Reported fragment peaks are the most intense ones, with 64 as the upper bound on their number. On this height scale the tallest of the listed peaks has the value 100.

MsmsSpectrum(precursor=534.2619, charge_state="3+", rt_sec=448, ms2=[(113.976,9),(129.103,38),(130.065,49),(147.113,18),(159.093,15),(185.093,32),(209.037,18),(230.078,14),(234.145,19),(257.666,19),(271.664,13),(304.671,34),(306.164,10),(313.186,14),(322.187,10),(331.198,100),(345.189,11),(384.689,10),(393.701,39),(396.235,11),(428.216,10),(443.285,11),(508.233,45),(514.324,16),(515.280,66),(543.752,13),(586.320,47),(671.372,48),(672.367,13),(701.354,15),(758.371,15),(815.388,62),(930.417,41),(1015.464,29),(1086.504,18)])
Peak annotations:
- y1-H2O, 129.103
- y1, 147.113
- W immonium, 159.093
- internal PS, 185.093
- internal DGG, 230.078
- y2, 234.145
- b4++, 271.664
- y3-H2O, 313.186
- y3, 331.198
- b6-H2O++, 384.689
- b6++, 393.701
- a3, 443.285
- b9++, 508.233
- y5, 515.280
- b10++, 543.752
- y6, 586.320
- b5, 671.372
- y7, 701.354
- y8, 758.371
- y9, 815.388
- y10, 930.417
- b9, 1015.464
- b10, 1086.504
Top hit: RKWAEDGGDAPSPSK, near certain, 99%
Molecular formula: C68H105N21O24
Monoisotopic mass: 1599.7641 Da
Precursor error: -0.2 ppm
Backbone bonds with an ion: 10 of 14
Protein match: Prolyl hydroxylase EGLN2 (EGLN2, Q96KS0)
Residues: 119-133
Observed mass: 1599.764 Da

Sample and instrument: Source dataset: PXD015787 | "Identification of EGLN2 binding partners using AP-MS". This one is from Homo sapiens. The sample: material: cell lysate GST pull-down; extract: GST affinity purification, tryptic peptides. Proteolysis was carried out with trypsin. Spectra were recorded on Q Exactive using HCD fragmentation.